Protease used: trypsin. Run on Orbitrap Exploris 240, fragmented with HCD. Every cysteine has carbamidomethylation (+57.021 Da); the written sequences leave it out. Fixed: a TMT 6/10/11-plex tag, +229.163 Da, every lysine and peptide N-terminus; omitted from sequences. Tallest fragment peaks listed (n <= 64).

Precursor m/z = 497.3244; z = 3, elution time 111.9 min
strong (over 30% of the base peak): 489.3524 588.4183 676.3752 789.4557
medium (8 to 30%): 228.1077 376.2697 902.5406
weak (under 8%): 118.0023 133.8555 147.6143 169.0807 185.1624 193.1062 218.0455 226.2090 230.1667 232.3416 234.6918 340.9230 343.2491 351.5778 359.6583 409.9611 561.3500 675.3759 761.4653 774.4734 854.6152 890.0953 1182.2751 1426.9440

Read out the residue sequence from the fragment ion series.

The precursor at m/z 497.3244, charge 3+, has a neutral mass of 1488.951 Da.

Take water plus a proton (19.018) as the start and read the y series from the C-terminus:
y1 376.2697: +357.2519 = K(+229.16)
y2 489.3524: +113.0827 = L/I
y3 588.4183: +99.0659 = V
Last y ion to whole peptide (MH+): 901.54 = a gap, left open

The b ions, taken from the N-terminus, build up from a proton (1.007):
b1 343.2491: +342.2418 = L/I with the terminal +229.16
b3 561.3500: +218.1009 = tentatively A + F, order unknown
b4 676.3752: +115.0252 = D
b5 789.4557: +113.0805 = L/I
b6 902.5406: +113.0849 = L/I
Delta (MH+ - H2O - last b): 569.41 = a gap, left open

Result: L{218.1009}DLLVLK, incomplete where a mass is shown. L stands for leucine or isoleucine, which have the same mass.

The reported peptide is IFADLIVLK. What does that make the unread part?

218.1009: FA, 218.106 by calculation
Whole peptide: calculated 1488.969 Da, measured 1488.951.

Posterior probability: 0.99
Peaks accounted for:
| m/z | ion |
|---|---|
| 230.1667 | intact tag |
| 343.2491 | b1 |
| 376.2697 | y1 |
| 489.3524 | y2 |
| 561.3500 | b3 |
| 588.4183 | y3 |
| 676.3752 | b4 |
| 761.4653 | a5 |
| 789.4557 | b5 |
| 902.5406 | b6 |